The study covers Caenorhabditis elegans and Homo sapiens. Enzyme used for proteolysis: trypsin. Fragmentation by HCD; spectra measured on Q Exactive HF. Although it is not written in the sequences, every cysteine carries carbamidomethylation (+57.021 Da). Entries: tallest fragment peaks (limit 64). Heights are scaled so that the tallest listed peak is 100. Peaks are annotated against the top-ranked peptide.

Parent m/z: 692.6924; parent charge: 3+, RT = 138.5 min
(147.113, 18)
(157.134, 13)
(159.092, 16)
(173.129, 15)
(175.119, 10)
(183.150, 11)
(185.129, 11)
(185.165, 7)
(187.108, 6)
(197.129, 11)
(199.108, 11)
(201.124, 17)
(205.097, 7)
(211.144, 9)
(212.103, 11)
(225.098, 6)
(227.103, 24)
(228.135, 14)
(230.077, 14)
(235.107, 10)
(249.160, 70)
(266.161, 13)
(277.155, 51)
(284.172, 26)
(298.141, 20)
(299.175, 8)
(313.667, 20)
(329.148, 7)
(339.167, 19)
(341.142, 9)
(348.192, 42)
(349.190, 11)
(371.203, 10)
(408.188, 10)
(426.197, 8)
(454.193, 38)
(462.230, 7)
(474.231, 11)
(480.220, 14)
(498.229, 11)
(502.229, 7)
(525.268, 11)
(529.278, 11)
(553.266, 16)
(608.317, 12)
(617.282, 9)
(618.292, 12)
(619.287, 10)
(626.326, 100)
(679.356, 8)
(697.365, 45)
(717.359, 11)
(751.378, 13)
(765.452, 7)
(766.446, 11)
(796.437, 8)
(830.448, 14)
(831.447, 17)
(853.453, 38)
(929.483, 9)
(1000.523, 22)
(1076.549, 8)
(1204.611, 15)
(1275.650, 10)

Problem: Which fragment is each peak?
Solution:
| m/z | ion |
|---|---|
| 147.113 | y1 |
| 284.172 | y2 |
| 371.203 | y3 |
| 529.278 | y5 |
| 626.326 | y6 |
| 313.667 | y6^2 |
| 697.365 | y7 |
| 349.190 | y7^2 |
| 796.437 | y8 |
| 853.453 | y9 |
| 1000.523 | y10 |
| 1204.611 | y12 |
| 1275.650 | y13 |
| 751.378 | y15^2 |
| 277.155 | b2 |
| 348.192 | b3 |
| 929.483 | b9 |
| 1076.549 | b10 |
| 266.161 | y2-H2O |
| 608.317 | y6-H2O |
| 679.356 | y7-H2O |
| 249.160 | a2 |
| 157.134 | internal AI-CO |
| 185.129 | internal AI |
| 199.108 | internal PE-CO |
| 205.097 | internal GF |
| 212.103 | internal NP |
| 225.098 | internal SH |
| 227.103 | internal PE |
| 228.135 | internal IN |
| 235.107 | internal YA |
| 298.141 | internal PEA |
| 480.220 | internal PGTSH |
| 502.229 | internal PEAGF |

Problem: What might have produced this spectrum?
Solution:
* LYAINPEAGFFGVAPGTSHK - very strong

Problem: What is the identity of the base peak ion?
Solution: m/z 626.326 is due to y6, that is, the last 6 residues (PGTSHK), charge 1+.

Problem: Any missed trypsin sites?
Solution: No missed sites.